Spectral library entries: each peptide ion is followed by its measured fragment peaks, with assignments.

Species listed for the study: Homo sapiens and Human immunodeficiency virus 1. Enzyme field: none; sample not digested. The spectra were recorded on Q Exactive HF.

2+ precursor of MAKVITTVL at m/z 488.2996
{69.070, 1}
{70.065, 12}
{72.081, 38} V immonium
{74.060, 4} T immonium
{84.045, 3}
{84.081, 12} K-NH3 immonium
{86.097, 39} L/I immonium
{89.060, 1}
{99.055, 9}
{101.071, 1}
{102.055, 2}
{104.053, 4} M immonium
{104.071, 11}
{110.072, 5}
{116.071, 1}
{120.081, 8}
{122.081, 1}
{129.102, 16}
{130.050, 2}
{132.102, 12} y(1)+
{136.076, 7}
{147.076, 3}
{166.086, 3}
{173.103, 1}
{173.128, 1}
{175.090, 2} a(2)+
{182.081, 1}
{188.092, 3}
{201.123, 2}
{203.085, 1} b(2)+
{206.102, 2}
{213.803, 1}
{217.082, 1}
{229.155, 5}
{231.170, 4} y(2)+
{311.146, 1}
{371.239, 1}
{430.248, 1} b(4)+
{452.248, 1}
{470.259, 100}
{543.330, 1} b(5)+
{709.404, 4}
{727.416, 5} b(7)-H2O+
{733.526, 1}
{745.427, 3} b(7)+
{1041.560, 2}
{1154.640, 1}
{1220.651, 1}
{1317.702, 2}
Probability: 99%

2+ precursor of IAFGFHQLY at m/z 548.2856
{84.045, 3} Q-NH3 immonium
{84.081, 7}
{86.097, 100} L/I immonium
{101.071, 2} Q immonium
{104.071, 1}
{110.072, 7} H immonium
{120.081, 47} F immonium
{129.102, 8}
{136.076, 9} Y immonium
{157.134, 29} a(2)+
{165.055, 4}
{166.086, 7}
{182.081, 14} y(1)+
{185.128, 23} b(2)+
{191.085, 2}
{191.118, 2}
{203.103, 2}
{207.113, 6}
{219.080, 1}
{233.165, 1}
{235.108, 1}
{235.119, 2}
{266.125, 6} int(HQ)
{277.118, 3}
{285.135, 2} int(FH)
{287.175, 3}
{295.165, 2} y(2)+
{313.154, 4}
{324.145, 1}
{342.156, 3} int(GFH)
{348.137, 2}
{379.209, 2} int(HQL)
{405.213, 2} y(3)-H2O+
{413.193, 2} int(FHQ)
{461.230, 4}
{470.215, 6} int(GFHQ)
{489.224, 5} int(FGFH)
{506.251, 3}
{531.127, 3}
{532.266, 1}
{555.303, 1}
{560.282, 6} y(4)+
{583.298, 7}
{600.256, 1}
{617.283, 14}
{618.268, 2}
{654.393, 3}
{685.346, 2}
{688.319, 5}
{702.372, 10}
{707.351, 2} y(5)+
{713.340, 2}
{730.366, 16}
{754.457, 2}
{764.371, 8} y(6)+
{773.410, 1} a(7)+
{782.451, 9}
{801.403, 9} b(7)+
{886.491, 3} a(8)+
{894.411, 2} y(7)-NH3+
{911.439, 18} y(7)+
{914.488, 2} b(8)+
{965.451, 1} y(8)-NH3+
{982.477, 9} y(8)+
Probability: 99%